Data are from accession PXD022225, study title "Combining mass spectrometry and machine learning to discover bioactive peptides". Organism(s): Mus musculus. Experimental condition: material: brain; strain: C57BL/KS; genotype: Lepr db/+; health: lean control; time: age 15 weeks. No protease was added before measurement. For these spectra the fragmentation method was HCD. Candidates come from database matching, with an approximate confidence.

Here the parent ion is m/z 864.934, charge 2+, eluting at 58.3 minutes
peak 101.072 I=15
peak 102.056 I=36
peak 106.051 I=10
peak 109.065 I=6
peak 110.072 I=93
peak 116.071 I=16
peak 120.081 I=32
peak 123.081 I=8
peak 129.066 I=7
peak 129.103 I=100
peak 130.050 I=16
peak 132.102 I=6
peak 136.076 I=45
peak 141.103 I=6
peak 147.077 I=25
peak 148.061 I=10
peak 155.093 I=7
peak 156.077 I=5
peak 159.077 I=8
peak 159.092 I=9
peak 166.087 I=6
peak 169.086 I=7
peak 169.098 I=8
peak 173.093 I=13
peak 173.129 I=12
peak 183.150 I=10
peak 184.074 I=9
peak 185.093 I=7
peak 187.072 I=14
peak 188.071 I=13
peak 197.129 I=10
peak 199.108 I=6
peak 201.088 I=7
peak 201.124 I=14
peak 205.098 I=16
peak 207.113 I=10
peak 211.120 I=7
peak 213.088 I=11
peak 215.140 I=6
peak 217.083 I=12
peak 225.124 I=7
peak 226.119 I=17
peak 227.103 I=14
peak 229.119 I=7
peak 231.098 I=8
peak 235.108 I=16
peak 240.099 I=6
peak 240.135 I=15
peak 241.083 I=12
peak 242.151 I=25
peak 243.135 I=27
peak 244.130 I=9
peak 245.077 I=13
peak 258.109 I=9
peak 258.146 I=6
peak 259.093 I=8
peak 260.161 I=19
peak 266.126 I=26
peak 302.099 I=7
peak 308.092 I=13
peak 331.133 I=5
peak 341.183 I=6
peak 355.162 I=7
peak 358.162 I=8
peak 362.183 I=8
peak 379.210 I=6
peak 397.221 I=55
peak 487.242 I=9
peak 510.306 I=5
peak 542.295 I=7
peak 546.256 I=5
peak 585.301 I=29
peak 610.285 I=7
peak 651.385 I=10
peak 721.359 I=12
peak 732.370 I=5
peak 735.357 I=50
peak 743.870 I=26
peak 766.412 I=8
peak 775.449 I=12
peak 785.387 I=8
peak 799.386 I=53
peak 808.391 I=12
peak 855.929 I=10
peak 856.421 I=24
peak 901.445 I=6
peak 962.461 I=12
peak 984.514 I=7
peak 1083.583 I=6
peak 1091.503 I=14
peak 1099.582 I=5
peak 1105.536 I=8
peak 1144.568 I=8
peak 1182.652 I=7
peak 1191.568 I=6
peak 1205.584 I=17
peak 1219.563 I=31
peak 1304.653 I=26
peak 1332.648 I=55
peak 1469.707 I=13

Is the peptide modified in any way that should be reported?
No, nothing to report.

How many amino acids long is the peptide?
Residues: 14.

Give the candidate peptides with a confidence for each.
ARELDFTEEQIHQI (99%)

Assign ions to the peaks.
{"110.072": "Imm-H", "397.221": "y3", "1332.648": "b11", "799.386": "b13 2+", "735.357": "b12 2+", "102.056": "Imm-E", "120.081": "Imm-F", "1219.563": "b10", "585.301": "b5", "243.135": "y2-NH3", "1304.653": "a11", "242.151": "y2-H2O", "856.421": "prec-NH3 2+", "260.161": "y2", "101.072": "Imm-Q", "1091.503": "b9", "1469.707": "b12", "962.461": "b8", "855.929": "prec-H2O 2+", "358.162": "internal ELD", "1144.568": "y9", "610.285": "b10 2+", "211.120": "b2-NH3", "379.210": "y3-H2O", "1191.568": "a10", "132.102": "y1", "546.256": "b9 2+", "510.306": "y4", "732.370": "b6"}

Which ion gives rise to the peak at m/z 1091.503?
The peak at m/z 1091.503 comes from b9, that is, the first 9 residues (ARELDFTEE), charge 1+.

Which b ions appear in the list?
b5, b6, b8, b9, b10, b11, b12 and b13.

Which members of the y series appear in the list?
y1, y2, y3, y4 and y9.

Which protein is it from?
Ankyrin-2 (Ank2, Q8C8R3), residues 3541 to 3554.